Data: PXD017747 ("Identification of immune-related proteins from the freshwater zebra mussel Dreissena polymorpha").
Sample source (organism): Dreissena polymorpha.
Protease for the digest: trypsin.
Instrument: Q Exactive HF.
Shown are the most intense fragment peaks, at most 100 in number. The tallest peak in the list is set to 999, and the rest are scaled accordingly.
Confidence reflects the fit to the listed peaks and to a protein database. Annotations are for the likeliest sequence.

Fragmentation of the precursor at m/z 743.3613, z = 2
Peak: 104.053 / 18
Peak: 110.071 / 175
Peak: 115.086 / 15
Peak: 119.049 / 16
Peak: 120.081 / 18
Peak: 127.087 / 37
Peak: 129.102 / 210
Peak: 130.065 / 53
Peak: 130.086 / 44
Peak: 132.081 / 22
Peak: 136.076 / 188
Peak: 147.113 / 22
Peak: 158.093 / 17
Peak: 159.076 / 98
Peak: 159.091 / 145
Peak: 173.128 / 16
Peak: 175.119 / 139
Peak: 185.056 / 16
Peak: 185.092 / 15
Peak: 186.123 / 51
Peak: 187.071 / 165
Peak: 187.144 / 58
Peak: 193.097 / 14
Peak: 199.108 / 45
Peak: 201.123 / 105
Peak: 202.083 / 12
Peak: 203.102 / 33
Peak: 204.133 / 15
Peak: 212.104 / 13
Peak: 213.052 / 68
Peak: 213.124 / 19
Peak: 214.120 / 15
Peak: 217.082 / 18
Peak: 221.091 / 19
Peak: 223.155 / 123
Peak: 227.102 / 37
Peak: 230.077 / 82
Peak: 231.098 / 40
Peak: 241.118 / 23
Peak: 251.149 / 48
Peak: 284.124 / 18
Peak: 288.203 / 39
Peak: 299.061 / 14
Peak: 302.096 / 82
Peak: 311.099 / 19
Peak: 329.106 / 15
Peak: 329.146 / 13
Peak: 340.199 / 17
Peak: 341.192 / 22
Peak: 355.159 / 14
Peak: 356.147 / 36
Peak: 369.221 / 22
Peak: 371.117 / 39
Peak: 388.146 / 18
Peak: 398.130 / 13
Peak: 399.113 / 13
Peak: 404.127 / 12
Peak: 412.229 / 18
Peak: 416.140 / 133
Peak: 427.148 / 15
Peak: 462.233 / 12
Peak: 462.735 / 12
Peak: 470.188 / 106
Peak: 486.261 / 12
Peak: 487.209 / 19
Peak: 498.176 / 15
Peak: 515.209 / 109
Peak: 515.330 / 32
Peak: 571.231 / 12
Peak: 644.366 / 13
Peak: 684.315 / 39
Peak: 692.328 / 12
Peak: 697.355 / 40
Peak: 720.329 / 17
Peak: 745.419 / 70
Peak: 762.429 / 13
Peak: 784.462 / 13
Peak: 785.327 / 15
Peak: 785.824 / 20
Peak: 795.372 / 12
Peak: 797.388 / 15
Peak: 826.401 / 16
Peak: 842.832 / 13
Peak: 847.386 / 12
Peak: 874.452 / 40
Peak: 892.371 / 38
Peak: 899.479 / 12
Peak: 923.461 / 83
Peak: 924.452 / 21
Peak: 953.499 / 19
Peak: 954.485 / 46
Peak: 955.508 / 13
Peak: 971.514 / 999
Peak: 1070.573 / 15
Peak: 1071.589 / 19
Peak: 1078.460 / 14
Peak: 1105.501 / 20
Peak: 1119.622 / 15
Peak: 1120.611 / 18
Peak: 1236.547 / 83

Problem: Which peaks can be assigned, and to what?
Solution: y8 = 971.514 | b2 = 187.071 | y1 = 175.119 | b4 = 416.140 | b5 = 515.209 | a2 = 159.076 | b3 = 302.096 | internal DN = 230.077 | y6 = 745.419 | internal NV-CO = 186.123 | y8-NH3 = 954.485 | internal PE-CO = 199.108 | internal ET = 231.098 | y7 = 874.452 | y2 = 288.203 | internal PETENI = 684.315 | internal PE = 227.102 | internal ET-CO = 203.102 | y4 = 515.330 | y8-H2O = 953.499 | a4 = 388.146 | y1-NH3 = 158.093 | y9 = 1070.573 | internal NV = 214.120 | b4-NH3 = 399.113 | b4-H2O = 398.130 | internal DNV = 329.146 | y5 = 644.366 | y8 2+ = 486.261 | internal PETEN = 571.231 | internal DN-CO = 202.083

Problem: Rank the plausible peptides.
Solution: DADNVPETENIIR
Chance of being right: 99%
Other possibilities: none close